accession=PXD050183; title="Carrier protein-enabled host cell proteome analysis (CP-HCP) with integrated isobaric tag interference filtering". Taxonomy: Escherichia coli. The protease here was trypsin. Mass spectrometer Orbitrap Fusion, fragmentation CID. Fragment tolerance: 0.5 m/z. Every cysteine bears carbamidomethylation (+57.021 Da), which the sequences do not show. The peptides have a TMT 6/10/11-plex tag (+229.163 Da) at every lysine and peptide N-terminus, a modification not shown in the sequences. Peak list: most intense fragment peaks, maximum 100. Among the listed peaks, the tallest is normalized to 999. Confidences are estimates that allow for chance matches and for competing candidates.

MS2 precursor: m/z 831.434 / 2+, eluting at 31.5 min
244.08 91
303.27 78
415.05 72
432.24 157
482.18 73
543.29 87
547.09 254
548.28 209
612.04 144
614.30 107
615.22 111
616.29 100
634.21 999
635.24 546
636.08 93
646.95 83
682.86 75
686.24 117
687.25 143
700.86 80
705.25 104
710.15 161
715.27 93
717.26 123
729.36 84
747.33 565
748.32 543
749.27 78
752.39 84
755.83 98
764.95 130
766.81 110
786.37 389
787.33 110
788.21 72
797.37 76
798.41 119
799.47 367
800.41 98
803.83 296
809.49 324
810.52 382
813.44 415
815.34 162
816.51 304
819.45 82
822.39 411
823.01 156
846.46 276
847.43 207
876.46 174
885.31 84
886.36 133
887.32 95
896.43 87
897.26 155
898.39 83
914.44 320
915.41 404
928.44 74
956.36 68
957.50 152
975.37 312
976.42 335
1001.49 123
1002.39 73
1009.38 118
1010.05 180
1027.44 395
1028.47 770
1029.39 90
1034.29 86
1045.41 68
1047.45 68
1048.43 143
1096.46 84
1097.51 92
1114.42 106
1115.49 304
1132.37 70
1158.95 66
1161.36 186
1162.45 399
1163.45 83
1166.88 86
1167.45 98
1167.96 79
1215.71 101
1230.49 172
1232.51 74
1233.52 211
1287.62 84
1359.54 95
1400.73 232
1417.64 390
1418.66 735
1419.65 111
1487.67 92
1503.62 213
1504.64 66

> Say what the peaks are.
| m/z | ion |
|---|---|
| 303.27 | y2 |
| 432.24 | y3 |
| 547.09 | y4 |
| 634.21 | y5 |
| 747.33 | y6 |
| 846.46 | y7 |
| 975.37 | y8 |
| 1161.36 | y9 |
| 1232.51 | y10 |
| 687.25 | b4 |
| 816.51 | b5 |
| 915.41 | b6 |
| 1028.47 | b7 |
| 1115.49 | b8 |
| 1230.49 | b9 |
| 1359.54 | b10 |
| 1487.67 | b11 |
| 798.41 | b5-H2O |
| 1097.51 | b8-H2O |
| 822.39 | parent-H2O 2+ |
| 635.24 | y5 isotope |
| 1029.39 | b7 isotope |

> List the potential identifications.
AEAWEVLSDEQR (probable)

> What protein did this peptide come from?
Curved DNA-binding protein (cbpA, Q7AFV7), residues 50 to 61.

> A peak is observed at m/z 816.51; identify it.
Ion: b5. m/z: 816.51. Corresponds to the first 5 residues (AEAWE), charge 1+.

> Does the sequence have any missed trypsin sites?
None were missed.

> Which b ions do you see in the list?
b4, b5, b6, b7, b8, b9, b10 and b11.